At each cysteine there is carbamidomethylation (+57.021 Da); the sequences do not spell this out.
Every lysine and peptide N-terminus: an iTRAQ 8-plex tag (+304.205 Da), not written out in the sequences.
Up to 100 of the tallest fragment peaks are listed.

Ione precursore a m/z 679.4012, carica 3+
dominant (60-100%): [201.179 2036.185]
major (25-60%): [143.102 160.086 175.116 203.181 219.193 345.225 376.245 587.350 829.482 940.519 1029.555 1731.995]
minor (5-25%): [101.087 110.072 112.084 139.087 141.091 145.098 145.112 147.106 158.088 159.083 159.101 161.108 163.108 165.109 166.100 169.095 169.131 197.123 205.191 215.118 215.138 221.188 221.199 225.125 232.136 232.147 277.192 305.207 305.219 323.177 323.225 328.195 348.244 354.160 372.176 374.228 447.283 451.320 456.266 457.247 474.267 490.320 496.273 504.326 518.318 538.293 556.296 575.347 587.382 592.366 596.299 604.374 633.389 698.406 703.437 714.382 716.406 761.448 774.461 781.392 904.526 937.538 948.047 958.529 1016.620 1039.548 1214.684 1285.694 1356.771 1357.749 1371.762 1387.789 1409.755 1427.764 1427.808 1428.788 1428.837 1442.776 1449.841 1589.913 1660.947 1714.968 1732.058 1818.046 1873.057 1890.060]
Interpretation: AAAGKAELELELGR
Estimated probability: 99%
Modified residues: only the fixed ones
Chemical formula: C75[13C]14H154N24[15N]2O27
Monoisotopic mass: 2035.1887 Da
Error: -3.4 ppm
Bonds covered: 12 of 13
Protein's organism: Mus musculus
Measured neutral mass: 2035.182 Da
Fragment matches: 175.116 [y_1]; 328.195 [y_3-NH3]; 345.225 [y_3]; 372.176 [int ELE]; 376.245 [b_1]; 447.283 [b_2]; 456.266 [y_4-H2O]; 457.247 [y_4-NH3]; 474.267 [y_4]; 490.320 [a_3]; 504.326 [b_5++]; 518.318 [b_3]; 575.347 [b_4]; 587.350 [y_5]; 604.374 [b_7++]; 633.389 [int KAE]; 716.406 [y_6]; 829.482 [y_7]; 940.519 [y_8-H2O]; 958.529 [y_8]; 1029.555 [y_9]; 1449.841 [b_9]; 1589.913 [y_12]; 1660.947 [y_13]; 2036.185 [p]

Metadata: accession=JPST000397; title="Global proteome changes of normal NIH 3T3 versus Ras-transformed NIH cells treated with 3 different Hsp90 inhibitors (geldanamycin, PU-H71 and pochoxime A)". The sample was obtained from Mus musculus. An isogenic pair of normal and Ras-transformed NIH-3T3 mouse fibroblasts was used to test how three chemically different Hsp90 inhibitors (geldanamycin, PU-H71, pochoxime A) change the proteome, and whether transformed cells are more sensitive. Cells were treated at IC25 doses or with DMSO for 24 h, and the eight conditions were multiplexed with iTRAQ 8-plex in three biological experiments, each fractionated before LC-MS/MS. The sample: material: cultured fibroblast cells; time: 24 h treatment; medium: DMEM with 10% fetal bovine serum; mixed in run: normal NIH-3T3 and Ras-transformed NIH-3T3 cells treated with vehicle (DMSO), geldanamycin, PU-H71 or pochoxime A. Proteins were proteolysed with trypsin. The mass spectrometer was TripleTOF 5600.